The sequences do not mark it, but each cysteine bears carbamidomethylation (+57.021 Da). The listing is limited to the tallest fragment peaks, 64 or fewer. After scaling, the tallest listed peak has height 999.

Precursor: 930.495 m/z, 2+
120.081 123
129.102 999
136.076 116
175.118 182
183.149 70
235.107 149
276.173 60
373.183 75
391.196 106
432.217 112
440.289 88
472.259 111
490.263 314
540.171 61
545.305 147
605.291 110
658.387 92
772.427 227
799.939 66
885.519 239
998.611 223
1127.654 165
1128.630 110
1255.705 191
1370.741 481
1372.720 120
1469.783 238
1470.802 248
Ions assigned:
Imm-F	120.081
y1	175.118
a2	235.107
b3-H2O	373.183
b3	391.196
y3	432.217
b4-H2O	472.259
b4	490.263
y4	545.305
b5	605.291
y5	658.387
y6	772.427
y7	885.519
y8	998.611
y9	1127.654
y10	1255.705
y11	1370.741
y12	1469.783
Hits:
1. DFKVDQEIINIIQER | 99%
Molecular formula: C82H134N22O27
Calculated monoisotopic mass: 1858.9789 Da
Matched intensity: 63%
Cleavages seen: 11 of 14
From protein: NADH dehydrogenase [ubiquinone] 1 beta subcomplex subunit 10 (Ndufb10, A6HCX0)
Protein's organism: Rattus norvegicus
Observed mass: 1858.975 Da
Residues the ladder does not order: D1-K3, Q13-E14

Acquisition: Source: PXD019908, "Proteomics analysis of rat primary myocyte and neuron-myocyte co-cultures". Source organism: Rattus norvegicus. The proteins had been digested by trypsin. The peptides were measured on Q Exactive.